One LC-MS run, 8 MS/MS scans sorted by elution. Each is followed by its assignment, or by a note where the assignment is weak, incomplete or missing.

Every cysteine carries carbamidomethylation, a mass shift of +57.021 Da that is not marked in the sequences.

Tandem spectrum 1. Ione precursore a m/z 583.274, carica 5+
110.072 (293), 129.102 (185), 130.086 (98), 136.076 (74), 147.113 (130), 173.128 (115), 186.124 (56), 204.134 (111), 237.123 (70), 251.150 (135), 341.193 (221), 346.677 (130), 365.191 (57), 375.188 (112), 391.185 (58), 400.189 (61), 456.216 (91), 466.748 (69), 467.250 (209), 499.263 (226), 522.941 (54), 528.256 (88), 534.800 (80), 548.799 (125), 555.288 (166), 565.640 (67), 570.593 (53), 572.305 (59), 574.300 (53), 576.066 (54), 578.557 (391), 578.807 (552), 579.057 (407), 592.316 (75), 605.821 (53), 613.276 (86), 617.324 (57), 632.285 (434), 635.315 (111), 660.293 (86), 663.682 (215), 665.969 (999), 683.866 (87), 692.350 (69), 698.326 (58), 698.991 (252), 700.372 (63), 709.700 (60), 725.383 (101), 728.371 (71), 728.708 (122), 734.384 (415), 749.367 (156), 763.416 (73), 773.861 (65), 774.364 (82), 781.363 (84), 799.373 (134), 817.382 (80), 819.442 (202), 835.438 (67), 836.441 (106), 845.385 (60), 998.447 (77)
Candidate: LHNYSTTVTGQNSGRQACIRCEACK at M+1 (90%)
Calculated monoisotopic mass: 2910.3283 Da | Intensity explained: 36% | Species: Homo sapiens | Observed mass: 2911.334 Da (M+1 peak)
Interpreted peaks:
y1	147.11
y14(3+)	570.59
y15(3+)	613.28
y16(3+)	632.29
y17(2+)	998.45
y17(3+)	665.97
y18(3+)	698.99
b2	251.15
b3	365.19
b4	528.26
b7	817.38
b22(3+)	845.39
y1-H2O	129.10
y1-NH3	130.09
b6-H2O	698.33
b7-H2O	799.37
b7-H2O(2+)	400.19
H immonium	110.07
Y immonium	136.08

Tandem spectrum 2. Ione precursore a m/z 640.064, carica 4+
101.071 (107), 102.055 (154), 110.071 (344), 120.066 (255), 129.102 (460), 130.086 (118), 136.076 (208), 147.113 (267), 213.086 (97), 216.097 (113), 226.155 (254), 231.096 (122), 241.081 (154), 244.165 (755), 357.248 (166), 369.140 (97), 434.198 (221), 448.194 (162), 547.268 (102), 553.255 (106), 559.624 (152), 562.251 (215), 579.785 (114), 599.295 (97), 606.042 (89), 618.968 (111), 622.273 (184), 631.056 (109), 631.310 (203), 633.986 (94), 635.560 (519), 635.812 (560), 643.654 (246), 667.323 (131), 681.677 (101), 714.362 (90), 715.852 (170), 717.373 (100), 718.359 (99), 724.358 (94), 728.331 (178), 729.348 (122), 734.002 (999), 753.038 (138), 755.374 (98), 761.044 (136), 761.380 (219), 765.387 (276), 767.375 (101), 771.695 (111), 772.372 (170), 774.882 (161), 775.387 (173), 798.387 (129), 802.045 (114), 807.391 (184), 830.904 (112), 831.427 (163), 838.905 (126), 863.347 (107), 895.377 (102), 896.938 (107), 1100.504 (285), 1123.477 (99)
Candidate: SQERPCHLDLHQREPNSDIPK at M+1 (90%)
Calculated monoisotopic mass: 2555.2299 Da | Intensity explained: 53% | Species: Homo sapiens | Observed mass: 2556.227 Da (M+1 peak)
Interpreted peaks:
y1	147.11
y2	244.17
y3	357.25
y12(2+)	717.37
y13(2+)	774.88
y14(2+)	831.43
b2	216.10
b7	895.38
b7(2+)	448.19
b9	1123.48
b9(2+)	562.25
b18(2+)	1100.50
b18(3+)	734.00
b19(3+)	771.70
y1-H2O	129.10
y1-NH3	130.09
y2-H2O	226.16
b9-H2O(2+)	553.26
prec-NH3(4+)	635.56
Q immonium	101.07
E immonium	102.06
H immonium	110.07
prec-NH3(4+)+i	635.81
y13(2+)+i	775.39

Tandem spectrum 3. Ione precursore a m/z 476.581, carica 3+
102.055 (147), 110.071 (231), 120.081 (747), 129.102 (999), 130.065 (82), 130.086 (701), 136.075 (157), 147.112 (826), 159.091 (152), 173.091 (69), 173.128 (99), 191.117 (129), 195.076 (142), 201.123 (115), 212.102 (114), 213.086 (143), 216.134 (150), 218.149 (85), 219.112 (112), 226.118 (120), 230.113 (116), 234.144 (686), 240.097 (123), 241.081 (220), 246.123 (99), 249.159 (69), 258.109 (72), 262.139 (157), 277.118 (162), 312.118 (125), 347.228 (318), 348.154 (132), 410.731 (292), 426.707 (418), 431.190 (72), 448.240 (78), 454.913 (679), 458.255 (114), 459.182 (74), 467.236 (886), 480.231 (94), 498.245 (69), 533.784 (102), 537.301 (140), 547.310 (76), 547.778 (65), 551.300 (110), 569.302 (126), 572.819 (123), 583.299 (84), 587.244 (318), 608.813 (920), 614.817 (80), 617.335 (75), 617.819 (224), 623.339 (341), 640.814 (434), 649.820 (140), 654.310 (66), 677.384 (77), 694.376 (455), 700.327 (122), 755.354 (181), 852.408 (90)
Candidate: SWRVRYM(ox)VADK at M+1 (45%) / SW(ox)RVRYMVADK at M+1 (25%)
Positional isomers that this scan does not fully resolve.
Observed mass: 1426.721 Da (M+1 peak)
Interpreted peaks (first sequence):
y1	147.11
y2	262.14
b7(2+)	498.25
b8(2+)	547.78
b9(2+)	583.30
b10(2+)	640.81
y1-H2O	129.10
y1-NH3	130.09
a2	246.12
prec-CH4SO(3+)	454.91
Y immonium	136.08
W immonium	159.09

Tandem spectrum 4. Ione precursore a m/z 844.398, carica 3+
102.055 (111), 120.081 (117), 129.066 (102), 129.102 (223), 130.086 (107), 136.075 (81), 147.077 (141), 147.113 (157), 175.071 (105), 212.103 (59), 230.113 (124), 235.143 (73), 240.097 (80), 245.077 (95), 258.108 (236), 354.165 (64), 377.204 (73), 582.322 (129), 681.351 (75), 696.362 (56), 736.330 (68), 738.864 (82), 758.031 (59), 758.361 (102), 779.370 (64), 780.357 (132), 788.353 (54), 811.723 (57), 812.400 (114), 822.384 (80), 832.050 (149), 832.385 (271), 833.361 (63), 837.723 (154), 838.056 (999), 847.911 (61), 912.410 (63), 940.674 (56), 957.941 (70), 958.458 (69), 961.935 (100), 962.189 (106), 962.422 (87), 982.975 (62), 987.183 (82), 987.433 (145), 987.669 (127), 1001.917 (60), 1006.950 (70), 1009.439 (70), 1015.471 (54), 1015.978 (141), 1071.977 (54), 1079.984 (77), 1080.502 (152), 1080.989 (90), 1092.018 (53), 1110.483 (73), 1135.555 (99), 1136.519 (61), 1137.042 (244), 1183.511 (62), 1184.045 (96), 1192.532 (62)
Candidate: QELEDNDKYQQFRLSEETEK at M+2 (90%)
Calculated monoisotopic mass: 2528.1667 Da | Intensity explained: 44% | Species: Homo sapiens | Observed mass: 2530.172 Da (M+2 peak)
Interpreted peaks:
y1	147.11
y3	377.20
y12(2+)	779.37
y15(2+)	957.94
y16(2+)	1015.47
y17(2+)	1079.98
y18(2+)	1136.52
b2	258.11
y1-H2O	129.10
y1-NH3	130.09
y16-NH3(2+)	1006.95
y19-NH3(2+)	1192.53
b2-H2O	240.10
b3-NH3	354.17
b19-NH3(2+)	1183.51
a2	230.11
prec-H2O(3+)	837.72
prec-NH3(3+)	838.06
E immonium	102.06
F immonium	120.08
Y immonium	136.08
y16(2+)+i	1015.98

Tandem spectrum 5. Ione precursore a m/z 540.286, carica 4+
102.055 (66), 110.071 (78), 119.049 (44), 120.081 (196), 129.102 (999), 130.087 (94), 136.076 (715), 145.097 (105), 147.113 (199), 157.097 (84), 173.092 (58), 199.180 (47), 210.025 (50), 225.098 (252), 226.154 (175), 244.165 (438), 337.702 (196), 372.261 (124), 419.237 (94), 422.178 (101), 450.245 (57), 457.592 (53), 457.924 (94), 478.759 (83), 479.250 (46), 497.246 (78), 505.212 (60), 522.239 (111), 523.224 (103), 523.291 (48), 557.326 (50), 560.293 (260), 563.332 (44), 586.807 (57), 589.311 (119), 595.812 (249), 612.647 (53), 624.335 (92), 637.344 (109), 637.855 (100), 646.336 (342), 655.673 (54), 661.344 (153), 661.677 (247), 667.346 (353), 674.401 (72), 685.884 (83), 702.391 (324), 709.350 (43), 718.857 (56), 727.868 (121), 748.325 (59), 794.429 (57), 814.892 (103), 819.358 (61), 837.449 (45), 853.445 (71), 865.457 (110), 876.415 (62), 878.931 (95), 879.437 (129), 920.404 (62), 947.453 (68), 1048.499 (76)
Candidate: GVFRELYTAYSREPDKPK at M+2 (99%)
Calculated monoisotopic mass: 2155.1062 Da | Intensity explained: 61% | Species: Homo sapiens | Observed mass: 2157.115 Da (M+2 peak)
Interpreted peaks:
y1	147.11
y2	244.17
y3	372.26
y8(2+)	478.76
y9(2+)	560.29
y10(2+)	595.81
y11(2+)	646.34
y12(2+)	727.87
y16(3+)	667.35
b2	157.10
b5	589.31
b6	702.39
b7	865.46
y1-NH3	130.09
y2-H2O	226.15
y10-H2O(2+)	586.81
y12-H2O(2+)	718.86
a2	129.10
a6	674.40
TA-CO internal	145.10
TA internal	173.09
E immonium	102.06
F immonium	120.08
Y immonium	136.08

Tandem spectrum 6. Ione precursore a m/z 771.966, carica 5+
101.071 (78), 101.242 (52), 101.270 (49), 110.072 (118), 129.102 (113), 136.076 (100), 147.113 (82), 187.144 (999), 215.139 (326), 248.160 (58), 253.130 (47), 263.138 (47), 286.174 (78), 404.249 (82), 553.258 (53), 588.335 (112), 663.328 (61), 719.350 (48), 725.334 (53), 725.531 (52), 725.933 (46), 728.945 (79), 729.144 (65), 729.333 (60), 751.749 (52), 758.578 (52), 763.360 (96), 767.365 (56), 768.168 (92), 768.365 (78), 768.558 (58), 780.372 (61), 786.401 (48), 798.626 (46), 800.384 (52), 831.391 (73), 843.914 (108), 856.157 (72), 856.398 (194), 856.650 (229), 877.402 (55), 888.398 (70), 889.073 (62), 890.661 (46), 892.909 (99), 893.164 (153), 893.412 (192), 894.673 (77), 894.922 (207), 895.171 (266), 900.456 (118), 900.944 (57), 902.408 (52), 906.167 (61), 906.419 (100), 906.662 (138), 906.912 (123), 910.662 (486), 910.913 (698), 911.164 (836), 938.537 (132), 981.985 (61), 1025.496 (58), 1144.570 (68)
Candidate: TLAMTM(ox)QRLESSEQRVPCSTSYHSSGLHSGDGVTK at M+2 (40%) / TLAM(ox)TMQRLESSEQRVPCSTSYHSSGLHSGDGVTK at M+2 (35%) / TLAMTMQRLESSEQRVP(ox)CSTSYHSSGLHSGDGVTK at M+2 (15%)
Positional isomers that this scan does not fully resolve.
Species: Homo sapiens | Observed mass: 3854.794 Da (M+2 peak)
Interpreted peaks (first sequence):
y1	147.11
y2	248.16
y4	404.25
y7	663.33
y8	800.38
y12	1144.57
y25(3+)	888.40
b2	215.14
b3	286.17
y1-H2O	129.10
a2	187.14
prec-NH3(5+)	768.17
Q immonium	101.07
H immonium	110.07
Y immonium	136.08
prec-NH3(5+)+i	768.37

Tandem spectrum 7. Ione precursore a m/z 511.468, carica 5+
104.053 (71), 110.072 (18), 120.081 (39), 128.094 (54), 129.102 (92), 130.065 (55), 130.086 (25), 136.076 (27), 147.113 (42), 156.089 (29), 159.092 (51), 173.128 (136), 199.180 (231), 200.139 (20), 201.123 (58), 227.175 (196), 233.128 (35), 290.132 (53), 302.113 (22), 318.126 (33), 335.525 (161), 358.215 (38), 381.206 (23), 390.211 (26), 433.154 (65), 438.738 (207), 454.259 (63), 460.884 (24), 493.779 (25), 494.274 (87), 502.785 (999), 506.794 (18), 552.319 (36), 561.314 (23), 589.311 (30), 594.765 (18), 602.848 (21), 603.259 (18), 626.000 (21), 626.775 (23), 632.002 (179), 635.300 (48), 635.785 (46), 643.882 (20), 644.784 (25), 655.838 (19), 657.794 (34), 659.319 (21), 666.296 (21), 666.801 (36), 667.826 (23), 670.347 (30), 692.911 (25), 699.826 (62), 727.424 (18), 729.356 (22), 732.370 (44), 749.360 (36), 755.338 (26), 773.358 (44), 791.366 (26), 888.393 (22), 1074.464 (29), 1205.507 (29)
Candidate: LIMWDPDRYGTTVPYTSRRPK at M+1 (99%)
Calculated monoisotopic mass: 2551.3006 Da | Intensity explained: 69% | Species: Homo sapiens | Observed mass: 2552.304 Da (M+1 peak)
Interpreted peaks:
y1	147.11
y7(2+)	454.26
y8(2+)	502.79
y8(3+)	335.53
y9(2+)	552.32
y10(2+)	602.85
y14(3+)	561.31
y16(3+)	632.00
y17(3+)	670.35
y18(3+)	732.37
b2	227.18
b3	358.22
b5	659.32
y1-H2O	129.10
y1-NH3	130.09
y6-NH3	727.42
y8-H2O(2+)	493.78
y8-NH3(2+)	494.27
a2	199.18
TV-CO internal	173.13
TV internal	201.12
MW-CO internal	290.13
WD internal	302.11
MW internal	318.13
MWD internal	433.15
M immonium	104.05
Y immonium	136.08
W immonium	159.09

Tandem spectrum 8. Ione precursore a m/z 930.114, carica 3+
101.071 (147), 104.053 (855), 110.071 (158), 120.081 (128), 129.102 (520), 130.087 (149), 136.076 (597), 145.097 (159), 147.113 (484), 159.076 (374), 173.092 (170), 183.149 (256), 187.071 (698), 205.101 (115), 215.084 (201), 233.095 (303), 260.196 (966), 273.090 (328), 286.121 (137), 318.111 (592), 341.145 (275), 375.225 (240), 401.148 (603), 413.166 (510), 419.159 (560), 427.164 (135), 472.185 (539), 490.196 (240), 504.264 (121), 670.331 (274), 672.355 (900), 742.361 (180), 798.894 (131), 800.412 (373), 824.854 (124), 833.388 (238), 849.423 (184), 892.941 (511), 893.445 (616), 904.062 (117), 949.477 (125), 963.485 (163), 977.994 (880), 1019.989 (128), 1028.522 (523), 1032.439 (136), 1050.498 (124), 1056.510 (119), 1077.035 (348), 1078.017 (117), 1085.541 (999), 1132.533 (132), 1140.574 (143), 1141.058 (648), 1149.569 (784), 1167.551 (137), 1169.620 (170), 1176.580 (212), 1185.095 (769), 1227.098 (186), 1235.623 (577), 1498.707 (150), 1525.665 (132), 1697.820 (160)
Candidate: DAMTAQNTGISTLYRNSYGAPAEDIK at M+1 (99%)
Calculated monoisotopic mass: 2786.3181 Da | Intensity explained: 84% | Species: Homo sapiens | Observed mass: 2787.320 Da (M+1 peak)
Interpreted peaks:
y1	147.11
y2	260.20
y3	375.23
y4	504.26
y6	672.36
y8	800.41
y9	963.49
y10	1050.50
y13(2+)	742.36
y14(2+)	798.89
y15(2+)	849.42
y16(2+)	892.94
y17(2+)	949.48
y18(2+)	977.99
y19(2+)	1028.52
y20(2+)	1085.54
y21(2+)	1149.57
y22(2+)	1185.10
y23(2+)	1235.62
b2	187.07
b3	318.11
b4	419.16
b5	490.20
y1-H2O	129.10
y1-NH3	130.09
y20-NH3(2+)	1077.04
y21-H2O(2+)	1140.57
y21-NH3(2+)	1141.06
y22-NH3(2+)	1176.58
y23-NH3(2+)	1227.10
b4-H2O	401.15
b5-H2O	472.19
a2	159.08
TA-CO internal	145.10
TA internal	173.09
MT-CO internal	205.10
MT-H2O internal	215.08
MT internal	233.10
PAED internal	413.17
Q immonium	101.07
M immonium	104.05
Y immonium	136.08
y16(2+)+i	893.45

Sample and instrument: Derived from Homo sapiens. Sample details: material: brain; extract: sarkosyl-insoluble fraction; clinical group: Parkinson's disease; method: label-free LC-MS/MS, Q Exactive Plus. For digestion, trypsin was used. The fragmentation method was HCD.